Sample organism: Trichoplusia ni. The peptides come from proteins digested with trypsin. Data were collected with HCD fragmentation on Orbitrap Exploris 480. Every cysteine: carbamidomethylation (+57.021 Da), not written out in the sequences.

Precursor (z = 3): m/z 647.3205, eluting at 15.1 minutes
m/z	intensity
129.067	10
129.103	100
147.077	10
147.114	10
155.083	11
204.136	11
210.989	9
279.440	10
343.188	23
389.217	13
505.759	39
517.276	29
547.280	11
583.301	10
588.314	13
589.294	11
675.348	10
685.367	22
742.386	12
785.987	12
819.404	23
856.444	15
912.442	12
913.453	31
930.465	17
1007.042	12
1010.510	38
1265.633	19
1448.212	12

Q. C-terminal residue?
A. Lysine, i.e. K.

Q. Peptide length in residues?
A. It contains 23 residues.

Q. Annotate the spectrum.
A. 147.114 is y1 +K; 204.136 is y2 +G; 389.217 is y5 +GGA; 517.276 is y7 +GA; 588.314 is y8 +A; 685.367 is y9 +P; 343.188 is y9++; 742.386 is y10 +G; 913.453 is y13 +GGG; 1010.510 is y14 +P; 505.759 is y14++; 1265.633 is y17 +PGT; 819.404 is y20++ +DEK; 930.465 is b9; 129.103 is y1-H2O; 547.280 is y15-H2O++; 912.442 is b9-H2O; 147.077 is a2; 129.067 is int(AG); 155.083 is int(PG)

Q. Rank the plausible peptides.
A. SSKDEKPGTPGGGGPAGAGGAGK
Reliability: secure

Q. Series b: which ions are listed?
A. b9.